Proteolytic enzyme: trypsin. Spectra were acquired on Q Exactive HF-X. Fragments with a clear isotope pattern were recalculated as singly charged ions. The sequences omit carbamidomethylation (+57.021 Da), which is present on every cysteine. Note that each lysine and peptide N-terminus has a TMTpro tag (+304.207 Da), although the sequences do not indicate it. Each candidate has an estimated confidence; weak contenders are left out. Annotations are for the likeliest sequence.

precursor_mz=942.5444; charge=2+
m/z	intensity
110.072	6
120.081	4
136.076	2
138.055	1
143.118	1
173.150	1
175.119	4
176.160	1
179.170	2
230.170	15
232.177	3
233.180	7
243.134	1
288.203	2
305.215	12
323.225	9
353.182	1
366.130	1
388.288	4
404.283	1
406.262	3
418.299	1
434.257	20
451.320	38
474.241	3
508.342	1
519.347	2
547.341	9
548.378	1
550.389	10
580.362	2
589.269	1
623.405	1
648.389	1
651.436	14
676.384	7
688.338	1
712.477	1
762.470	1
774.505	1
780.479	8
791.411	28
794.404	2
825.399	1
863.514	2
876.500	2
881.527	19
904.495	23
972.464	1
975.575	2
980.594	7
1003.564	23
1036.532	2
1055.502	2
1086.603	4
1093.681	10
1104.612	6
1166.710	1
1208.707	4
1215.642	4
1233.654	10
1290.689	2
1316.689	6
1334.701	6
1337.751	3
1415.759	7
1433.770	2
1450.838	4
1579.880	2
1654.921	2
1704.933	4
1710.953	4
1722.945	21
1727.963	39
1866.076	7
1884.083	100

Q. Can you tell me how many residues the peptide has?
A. Peptide length = 11 residues.

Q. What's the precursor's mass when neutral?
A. Computed: 1883.074 Da. Method: (m/z − 1.00728) × 2.

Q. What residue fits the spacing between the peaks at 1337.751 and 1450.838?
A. Taking the difference yields 113.087, in agreement with leucine or isoleucine (L/I), residue mass 113.084.

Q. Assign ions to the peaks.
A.
y1 +K 451.320
y2 +V 550.389
y3 +T 651.436
y4 +E 780.479
y5 +T 881.527
y6 +V 980.594
y7 +L 1093.681
y8 +D 1208.707
y9 +E 1337.751
y10 +I 1450.838
b1 +E 434.257
b2 +I 547.341
b3 +E 676.384
b4 +D 791.411
b5 +L 904.495
b6 +V 1003.564
b7 +T 1104.612
b8 +E 1233.654
b9 +T 1334.701
b10 +V 1433.770
y4-H2O 762.470
y5-H2O 863.514
b7-H2O 1086.603
b8-H2O 1215.642
b9-H2O 1316.689
b10-H2O 1415.759
a1 406.262
a2 519.347
a3 648.389
a5 876.500
a6 975.575
p 1884.083
int(IE) 243.134
whole tag 305.215

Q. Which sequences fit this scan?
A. EIEDLVTETVK (high)